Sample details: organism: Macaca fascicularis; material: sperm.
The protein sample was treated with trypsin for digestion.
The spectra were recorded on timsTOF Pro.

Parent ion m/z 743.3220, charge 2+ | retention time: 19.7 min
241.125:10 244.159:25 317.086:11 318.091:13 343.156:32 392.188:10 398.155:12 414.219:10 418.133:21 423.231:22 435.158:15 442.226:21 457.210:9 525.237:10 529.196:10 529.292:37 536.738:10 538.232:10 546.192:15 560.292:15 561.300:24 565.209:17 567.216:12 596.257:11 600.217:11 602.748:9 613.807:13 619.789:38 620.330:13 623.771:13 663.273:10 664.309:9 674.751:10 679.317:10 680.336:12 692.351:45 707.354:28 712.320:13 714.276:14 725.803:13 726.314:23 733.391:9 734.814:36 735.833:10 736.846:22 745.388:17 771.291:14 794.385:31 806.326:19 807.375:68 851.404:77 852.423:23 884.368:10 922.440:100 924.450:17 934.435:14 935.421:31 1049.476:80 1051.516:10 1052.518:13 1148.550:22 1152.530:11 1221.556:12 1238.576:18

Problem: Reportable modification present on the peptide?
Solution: Yes, this peptide has carbamidomethylation on C1.

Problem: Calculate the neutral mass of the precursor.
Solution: Multiplying (m/z − 1.00728) by 2 gives a neutral mass of 1484.629 Da.

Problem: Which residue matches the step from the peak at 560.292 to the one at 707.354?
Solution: The gap equals 147.062 and corresponds to phenylalanine (F), which has a residue mass of 147.068.

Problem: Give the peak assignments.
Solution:
423.23: y3 +FTR
560.29: y4 +H
707.35: y5 +F
794.39: y6 +S
851.40: y7 +G
922.44: y8 +A
1238.58: y11 +STQ
619.79: y11(2+)
1221.56: y11-NH3
317.09: b3-H2O
418.13: b4-H2O
546.19: b5-H2O
734.81: precursor-NH3(2+)

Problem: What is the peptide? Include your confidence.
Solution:
1. C(cam)SSTQAGSFHFTR - 99%

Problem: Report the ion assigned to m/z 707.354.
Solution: m/z 707.354 = y5; the last 5 residues (FHFTR), charge 1+.

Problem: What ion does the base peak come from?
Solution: m/z: 922.440 | Ion: y8 | Description: the last 8 residues (AGSFHFTR), charge 1+